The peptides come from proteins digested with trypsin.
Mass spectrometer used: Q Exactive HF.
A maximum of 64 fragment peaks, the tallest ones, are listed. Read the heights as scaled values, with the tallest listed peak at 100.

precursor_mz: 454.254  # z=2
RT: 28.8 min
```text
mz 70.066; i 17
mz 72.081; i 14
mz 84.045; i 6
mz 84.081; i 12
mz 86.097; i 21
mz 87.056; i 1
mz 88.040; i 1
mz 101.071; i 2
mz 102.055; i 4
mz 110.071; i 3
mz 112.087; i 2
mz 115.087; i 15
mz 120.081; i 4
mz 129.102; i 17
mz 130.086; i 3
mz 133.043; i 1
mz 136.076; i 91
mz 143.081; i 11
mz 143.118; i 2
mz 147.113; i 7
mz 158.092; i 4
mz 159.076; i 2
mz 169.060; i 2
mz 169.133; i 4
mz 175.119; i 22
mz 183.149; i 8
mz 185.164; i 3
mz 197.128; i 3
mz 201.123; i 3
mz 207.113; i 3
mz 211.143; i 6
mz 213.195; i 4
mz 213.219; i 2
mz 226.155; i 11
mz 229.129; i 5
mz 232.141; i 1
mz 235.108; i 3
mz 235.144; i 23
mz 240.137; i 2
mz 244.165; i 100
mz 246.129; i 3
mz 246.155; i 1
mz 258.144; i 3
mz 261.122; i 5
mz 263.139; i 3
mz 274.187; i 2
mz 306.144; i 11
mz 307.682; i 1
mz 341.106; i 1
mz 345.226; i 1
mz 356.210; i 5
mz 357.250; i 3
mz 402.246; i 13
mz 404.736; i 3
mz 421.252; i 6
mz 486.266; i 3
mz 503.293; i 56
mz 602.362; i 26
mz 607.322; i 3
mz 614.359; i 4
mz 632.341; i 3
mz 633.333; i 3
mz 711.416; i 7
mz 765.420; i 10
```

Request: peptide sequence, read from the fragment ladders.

The precursor sits at m/z 454.254 with charge 2+, so the neutral mass is 906.493 Da.

Reading the y ions from the C-terminus, with water plus a proton (19.018) as the start:
y1 175.119: +156.101 = R
y2 246.155: +71.036 = A
y3 345.226: +99.071 = V
y4 402.246: +57.020 = G
y5 503.293: +101.047 = T
y6 602.362: +99.069 = V
y7 765.420: +163.058 = Y
Between the last y ion and the whole peptide (MH+): 142.08 = a mass that would fit A + A

The b series is read from the N-terminus and starts from a proton (1.007):
b2 143.081: +142.074 = a mass that would fit A + A
b3 306.144: +163.063 = Y

The steps fix (142.074 Da)YVTGVAR, where a mass stands for residues that they leave open.

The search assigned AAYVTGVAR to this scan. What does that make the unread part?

AA weighs 142.074, for the gap of 142.074.
Its calculated mass is 906.492 Da, and the precursor gives 906.493.

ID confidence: 99%
Matched peaks:
72.081,V immonium
112.087,R-NH3 immonium
115.087,a2
136.076,Y immonium
143.081,b2
158.092,y1-NH3
159.076,int(TG)
175.119,y1
201.123,int(VT)
207.113,int(AY-CO)
229.129,y2-NH3
235.108,int(AY)
235.144,int(YV-CO)
246.155,y2
258.144,int(VTG)
263.139,int(YV)
306.144,b3
345.226,y3
402.246,y4
486.266,y5-NH3
503.293,y5
602.362,y6
765.420,y7